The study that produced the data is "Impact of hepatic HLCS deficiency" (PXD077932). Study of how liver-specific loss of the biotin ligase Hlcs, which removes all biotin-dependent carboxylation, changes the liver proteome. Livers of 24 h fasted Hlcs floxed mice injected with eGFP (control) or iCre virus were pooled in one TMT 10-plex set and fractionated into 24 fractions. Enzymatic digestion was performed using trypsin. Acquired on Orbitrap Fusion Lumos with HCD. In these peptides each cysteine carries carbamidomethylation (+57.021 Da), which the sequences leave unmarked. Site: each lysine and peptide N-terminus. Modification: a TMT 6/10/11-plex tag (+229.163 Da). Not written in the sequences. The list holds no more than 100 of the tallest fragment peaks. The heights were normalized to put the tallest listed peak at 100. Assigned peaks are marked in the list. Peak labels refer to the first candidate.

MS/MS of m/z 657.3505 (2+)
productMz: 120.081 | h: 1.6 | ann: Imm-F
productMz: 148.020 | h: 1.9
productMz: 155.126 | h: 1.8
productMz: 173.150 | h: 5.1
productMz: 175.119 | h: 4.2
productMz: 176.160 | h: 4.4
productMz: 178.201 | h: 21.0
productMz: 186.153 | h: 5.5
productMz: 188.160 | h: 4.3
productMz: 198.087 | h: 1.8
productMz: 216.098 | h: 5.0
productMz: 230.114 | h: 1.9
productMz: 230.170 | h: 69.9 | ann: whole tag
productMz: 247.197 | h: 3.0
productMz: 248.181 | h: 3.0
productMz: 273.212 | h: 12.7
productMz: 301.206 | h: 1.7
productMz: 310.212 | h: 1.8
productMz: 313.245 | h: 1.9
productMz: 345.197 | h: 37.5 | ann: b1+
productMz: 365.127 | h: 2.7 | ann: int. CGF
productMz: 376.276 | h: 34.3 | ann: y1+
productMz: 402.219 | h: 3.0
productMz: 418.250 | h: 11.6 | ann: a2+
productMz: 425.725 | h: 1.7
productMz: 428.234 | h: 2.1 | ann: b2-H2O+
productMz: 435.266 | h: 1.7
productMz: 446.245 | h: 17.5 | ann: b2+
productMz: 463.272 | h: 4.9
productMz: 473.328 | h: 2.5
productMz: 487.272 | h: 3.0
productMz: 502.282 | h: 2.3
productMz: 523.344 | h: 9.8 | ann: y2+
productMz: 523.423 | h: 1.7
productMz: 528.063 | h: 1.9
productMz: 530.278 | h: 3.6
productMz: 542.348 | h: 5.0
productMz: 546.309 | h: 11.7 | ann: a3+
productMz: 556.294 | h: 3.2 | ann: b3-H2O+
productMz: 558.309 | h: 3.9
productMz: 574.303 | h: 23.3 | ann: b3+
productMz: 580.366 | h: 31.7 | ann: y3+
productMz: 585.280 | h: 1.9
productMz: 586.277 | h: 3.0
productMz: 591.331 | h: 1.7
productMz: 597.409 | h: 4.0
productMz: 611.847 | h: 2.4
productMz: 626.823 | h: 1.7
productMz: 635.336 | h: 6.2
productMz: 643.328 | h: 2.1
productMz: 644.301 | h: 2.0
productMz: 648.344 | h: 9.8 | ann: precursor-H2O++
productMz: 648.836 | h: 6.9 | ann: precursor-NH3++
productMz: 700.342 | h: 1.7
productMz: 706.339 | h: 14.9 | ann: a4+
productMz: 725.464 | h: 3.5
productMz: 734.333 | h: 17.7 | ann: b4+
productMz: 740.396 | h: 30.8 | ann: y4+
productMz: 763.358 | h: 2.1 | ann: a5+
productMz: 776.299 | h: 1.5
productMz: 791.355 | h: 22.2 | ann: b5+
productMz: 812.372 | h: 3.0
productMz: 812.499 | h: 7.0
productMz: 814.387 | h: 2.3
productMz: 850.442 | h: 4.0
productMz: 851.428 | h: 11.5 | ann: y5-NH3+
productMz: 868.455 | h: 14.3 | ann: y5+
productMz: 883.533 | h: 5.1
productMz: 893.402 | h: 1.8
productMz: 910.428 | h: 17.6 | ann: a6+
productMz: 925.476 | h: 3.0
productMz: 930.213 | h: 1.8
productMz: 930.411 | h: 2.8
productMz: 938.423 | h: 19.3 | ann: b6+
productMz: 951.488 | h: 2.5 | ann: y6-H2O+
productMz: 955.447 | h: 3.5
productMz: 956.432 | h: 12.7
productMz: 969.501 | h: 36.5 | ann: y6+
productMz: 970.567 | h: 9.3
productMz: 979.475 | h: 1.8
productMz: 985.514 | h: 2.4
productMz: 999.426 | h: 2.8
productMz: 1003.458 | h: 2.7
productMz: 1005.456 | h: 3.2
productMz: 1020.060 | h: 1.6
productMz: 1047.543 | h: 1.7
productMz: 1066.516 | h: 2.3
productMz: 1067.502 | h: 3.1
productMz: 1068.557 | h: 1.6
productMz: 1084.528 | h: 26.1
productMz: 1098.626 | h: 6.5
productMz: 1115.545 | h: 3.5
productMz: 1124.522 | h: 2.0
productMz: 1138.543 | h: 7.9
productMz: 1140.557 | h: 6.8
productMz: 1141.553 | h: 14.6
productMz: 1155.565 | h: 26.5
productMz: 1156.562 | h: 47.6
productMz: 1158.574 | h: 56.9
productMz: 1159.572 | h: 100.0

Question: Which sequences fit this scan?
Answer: DTQCGFK - secure

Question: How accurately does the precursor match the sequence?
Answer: Compared with the calculated m/z (657.3498), the error amounts to +1.0 ppm.

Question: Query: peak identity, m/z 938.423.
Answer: At m/z 938.423 the ion is b6+, which denotes the first 6 residues (DTQCGF), charge 1+.

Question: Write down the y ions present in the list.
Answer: y1, y2, y3, y4, y5 and y6.

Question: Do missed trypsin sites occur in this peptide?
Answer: None were missed.